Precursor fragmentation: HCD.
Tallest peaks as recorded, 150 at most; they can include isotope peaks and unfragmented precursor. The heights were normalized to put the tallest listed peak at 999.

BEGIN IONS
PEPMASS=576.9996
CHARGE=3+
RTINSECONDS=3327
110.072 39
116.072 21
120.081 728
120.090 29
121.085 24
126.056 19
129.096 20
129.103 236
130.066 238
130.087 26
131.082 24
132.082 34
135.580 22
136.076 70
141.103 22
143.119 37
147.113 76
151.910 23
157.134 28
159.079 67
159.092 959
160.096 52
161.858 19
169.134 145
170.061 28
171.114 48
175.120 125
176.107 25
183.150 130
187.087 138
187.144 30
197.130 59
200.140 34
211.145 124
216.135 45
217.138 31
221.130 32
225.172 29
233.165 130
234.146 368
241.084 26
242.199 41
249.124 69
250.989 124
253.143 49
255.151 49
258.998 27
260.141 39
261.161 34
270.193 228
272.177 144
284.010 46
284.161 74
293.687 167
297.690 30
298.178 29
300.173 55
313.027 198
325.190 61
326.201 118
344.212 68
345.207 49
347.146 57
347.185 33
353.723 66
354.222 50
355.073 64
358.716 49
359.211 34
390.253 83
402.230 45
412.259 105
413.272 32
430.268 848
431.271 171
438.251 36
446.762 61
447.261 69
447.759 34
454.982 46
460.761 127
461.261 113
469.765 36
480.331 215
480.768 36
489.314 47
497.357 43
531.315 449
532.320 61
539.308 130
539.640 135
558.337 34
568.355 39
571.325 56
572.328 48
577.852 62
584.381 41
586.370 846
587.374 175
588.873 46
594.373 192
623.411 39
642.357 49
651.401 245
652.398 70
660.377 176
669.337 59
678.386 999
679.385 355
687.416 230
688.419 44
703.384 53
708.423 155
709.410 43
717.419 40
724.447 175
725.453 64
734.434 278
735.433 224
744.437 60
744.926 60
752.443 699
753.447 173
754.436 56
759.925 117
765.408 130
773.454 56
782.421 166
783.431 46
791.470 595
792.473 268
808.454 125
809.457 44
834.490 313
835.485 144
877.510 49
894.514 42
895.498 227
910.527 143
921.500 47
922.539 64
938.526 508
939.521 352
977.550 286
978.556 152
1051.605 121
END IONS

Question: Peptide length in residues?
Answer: Residue count: 15.

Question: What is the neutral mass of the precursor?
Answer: Computed: 1727.977 Da. Method: (m/z − 1.00728) × 3.

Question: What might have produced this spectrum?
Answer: RIPLNGTWLFTPVSK
Probability: 0.99

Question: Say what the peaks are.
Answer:
y6: 678.386
immonium W: 159.092
y4: 430.268
immonium F: 120.081
b7: 752.443
y7: 791.470
b8: 938.526
y5: 531.315
y2: 234.146
y6 isotope: 679.385
y8: 977.550
b7-H2O: 734.434
y7 isotope: 792.473
b6: 651.401
y1-H2O: 129.103
b2: 270.193
b7-H2O isotope: 735.433
b4: 480.331
b5: 594.373
y6-H2O: 660.377
a7: 724.447
b7 isotope: 753.447
y4 isotope: 431.271
y8 isotope: 978.556
int(PV-CO): 169.134
int(WL-CO): 272.177
a8: 910.527
int(IP-CO): 183.150
int(LF-CO): 233.165
b8-H2O++: 460.761
b3-H2O++: 175.120
int(IP): 211.145
b9: 1051.605
b6++: 326.201
b8-H2O++ isotope: 461.261
y4-H2O: 412.259
y1: 147.113
int(PVS): 284.161
int(FT): 249.124
a7 isotope: 725.453
y5 isotope: 532.320
int(PLN): 325.190
int(PV): 197.130
int(PLNGTW): 669.337
p-NH3+++: 571.325
y7-H2O: 773.454
int(WL): 300.173
immonium W isotope: 160.096
b8-NH3: 921.500
y2-H2O: 216.135
a2: 242.199
b8++: 469.765
y8-NH3++: 480.768
int(LF): 261.161
int(FT-CO): 221.130
b5++: 297.690
int(TPV): 298.178
y1-NH3: 130.087
immonium F isotope: 121.085

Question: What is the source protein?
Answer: L-lactate dehydrogenase A-like 6B (LDHAL6B, Q9BYZ2), residues 35 to 49.

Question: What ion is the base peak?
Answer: m/z 678.386: y6, the last 6 residues (FTPVSK), charge 1+.